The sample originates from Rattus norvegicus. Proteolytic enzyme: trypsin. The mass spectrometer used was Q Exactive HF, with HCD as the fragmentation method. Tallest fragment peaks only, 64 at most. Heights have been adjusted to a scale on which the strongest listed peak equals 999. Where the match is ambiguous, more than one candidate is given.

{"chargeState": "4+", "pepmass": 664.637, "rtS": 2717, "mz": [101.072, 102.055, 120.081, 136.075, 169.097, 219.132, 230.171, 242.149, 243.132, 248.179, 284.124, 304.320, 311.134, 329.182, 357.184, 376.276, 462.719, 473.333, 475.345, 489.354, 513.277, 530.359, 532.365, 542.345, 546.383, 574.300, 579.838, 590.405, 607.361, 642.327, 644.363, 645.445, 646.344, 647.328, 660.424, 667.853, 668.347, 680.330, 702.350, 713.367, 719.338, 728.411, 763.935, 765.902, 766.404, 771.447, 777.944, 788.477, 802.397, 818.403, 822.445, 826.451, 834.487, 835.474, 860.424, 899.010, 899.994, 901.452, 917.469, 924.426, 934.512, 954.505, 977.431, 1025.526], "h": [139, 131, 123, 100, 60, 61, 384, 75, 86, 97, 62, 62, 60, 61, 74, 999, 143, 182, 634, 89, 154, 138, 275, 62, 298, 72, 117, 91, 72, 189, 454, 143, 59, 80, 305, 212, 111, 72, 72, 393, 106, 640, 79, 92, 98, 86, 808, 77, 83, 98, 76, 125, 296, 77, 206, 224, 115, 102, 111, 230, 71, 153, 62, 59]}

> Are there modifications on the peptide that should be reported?
Yes, namely a TMT 6/10/11-plex tag on the N-terminus, a TMT 6/10/11-plex tag on K5 and a TMT 6/10/11-plex tag on K18.

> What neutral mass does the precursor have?
2654.519 Da, from (m/z − 1.00728) × 4.

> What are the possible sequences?
(+229.16)-EDLDK(+229.16)VEPAVIEAQNAVK(+229.16)
Estimated confidence: near certain, 99%

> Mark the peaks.
immonium Q = 101.072, immonium E = 102.055, internal-PA = 169.097, tag ion = 230.171, internal-IE = 243.132, y(1) = 376.276, y(2) = 475.345, y(3) = 546.383, b(6)++ = 579.838, b(7)++ = 644.363, y(4) = 660.424, b(4) = 702.350, b(9)++ = 728.411, y(5)-NH3 = 771.447, b(10)++ = 777.944, y(5) = 788.477, b(11)++ = 834.487, b(12)++ = 899.010, b(13)++ = 934.512

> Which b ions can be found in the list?
b4, b6, b7, b9, b10, b11, b12 and b13.

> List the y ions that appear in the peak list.
y1, y2, y3, y4 and y5.

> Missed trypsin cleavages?
1 found, after K5.